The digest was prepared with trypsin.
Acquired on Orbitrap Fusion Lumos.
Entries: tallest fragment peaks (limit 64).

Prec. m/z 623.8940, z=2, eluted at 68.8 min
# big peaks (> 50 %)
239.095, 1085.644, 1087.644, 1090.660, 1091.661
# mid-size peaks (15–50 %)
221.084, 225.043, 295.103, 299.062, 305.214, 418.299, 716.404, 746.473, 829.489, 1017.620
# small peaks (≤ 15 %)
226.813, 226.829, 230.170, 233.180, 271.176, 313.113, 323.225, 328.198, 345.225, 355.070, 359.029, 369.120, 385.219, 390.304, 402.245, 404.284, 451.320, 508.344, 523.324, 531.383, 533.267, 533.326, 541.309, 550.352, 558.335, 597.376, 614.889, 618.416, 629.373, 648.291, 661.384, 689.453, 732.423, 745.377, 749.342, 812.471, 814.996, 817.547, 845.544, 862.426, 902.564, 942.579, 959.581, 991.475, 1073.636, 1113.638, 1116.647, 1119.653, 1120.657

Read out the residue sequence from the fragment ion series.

Charge 2+ and m/z 623.8940 put the neutral mass of the precursor at 1245.773 Da.

y ladder, starting at 19.018 for water plus a proton, read from the C-terminus:
y(n) 345.225: +326.207 = an open gap
y(n) 402.245: +57.020 = G
y(n) 558.335: +156.090 = a gap that may be R, or G + V (this step gives no order)
y(n) 629.373: +71.038 = A
y(n) 716.404: +87.031 = S
y(n) 829.489: +113.085 = L/I
Going from the last y ion to the whole peptide (MH+): 417.29 = L/I with the terminal +304.21

b-ion series, N-terminus onward, starting at 1.007 (a proton):
b1 418.299: +417.292 = L/I with the terminal +304.21
b2 531.383: +113.084 = L/I
b3 618.416: +87.033 = S
b4 689.453: +71.037 = A
b5 746.473: +57.020 = G
b6 845.544: +99.071 = V
b7 902.564: +57.020 = G
b8 959.581: +57.017 = G
Final b -> MH+ less water: 269.19 = a gap that may be L/I + R (this step gives no order)

Result: [TMTpro]-LLSAGVGG(269.19 Da), incomplete where a mass is shown. I and L are not distinguished.

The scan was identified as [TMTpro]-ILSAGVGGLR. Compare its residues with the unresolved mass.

- LR: calculated 269.185, observed 269.19
The peptide's calculated mass is 1245.773 Da.

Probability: 99%
Peak annotations:
m/z 271.176: y2-NH3
m/z 305.214: whole tag
m/z 328.198: y3-NH3
m/z 345.225: y3
m/z 385.219: y4-NH3
m/z 390.304: a1
m/z 402.245: y4
m/z 418.299: b1
m/z 531.383: b2
m/z 541.309: y6-NH3
m/z 558.335: y6
m/z 614.889: precursor-H2O(2+)
m/z 618.416: b3
m/z 629.373: y7
m/z 689.453: b4
m/z 716.404: y8
m/z 746.473: b5
m/z 817.547: a6
m/z 829.489: y9
m/z 845.544: b6
m/z 902.564: b7
m/z 959.581: b8
Probably co-isolated: [TMTpro]-VEQAFELTDASAER/3 at m/z 623.99, with y5 533.267, b2 533.326, y6 648.291, b3 661.384, b4 732.423, y7 749.342, y8 862.426, y9 991.475